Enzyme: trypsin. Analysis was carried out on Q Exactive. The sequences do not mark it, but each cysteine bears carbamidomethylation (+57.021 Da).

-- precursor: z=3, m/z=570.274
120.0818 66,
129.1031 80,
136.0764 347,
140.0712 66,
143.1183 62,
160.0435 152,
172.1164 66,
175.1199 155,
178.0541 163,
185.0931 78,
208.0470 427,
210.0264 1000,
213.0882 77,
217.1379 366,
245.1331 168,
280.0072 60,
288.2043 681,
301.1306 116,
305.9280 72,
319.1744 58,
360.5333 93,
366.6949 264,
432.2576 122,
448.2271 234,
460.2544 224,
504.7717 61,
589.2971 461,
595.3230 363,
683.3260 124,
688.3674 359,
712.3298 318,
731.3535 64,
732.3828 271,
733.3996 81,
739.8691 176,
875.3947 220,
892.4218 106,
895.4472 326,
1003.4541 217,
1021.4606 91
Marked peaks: 136.0764 (imm Y), 175.1199 (y1), 213.0882 (b2-H2O), 288.2043 (y2), 460.2544 (y4), 589.2971 (y5), 683.3260 (y11²⁺), 688.3674 (y6), 712.3298 (b6-H2O), 731.3535 (y12-NH3²⁺), 739.8691 (y12²⁺), 875.3947 (b7-H2O), 1003.4541 (b8-H2O), 1021.4606 (b8)
Proposed sequence: ETIDRDYQVEGDLR
How sure: 0.99
PTMs: none | Theoretical neutral mass: 1707.8064 Da | Matched intensity: 42% | Bond coverage: 7 of 13 | Order not fixed by the main ion series: E1-T2, D4-Q8, G11-D12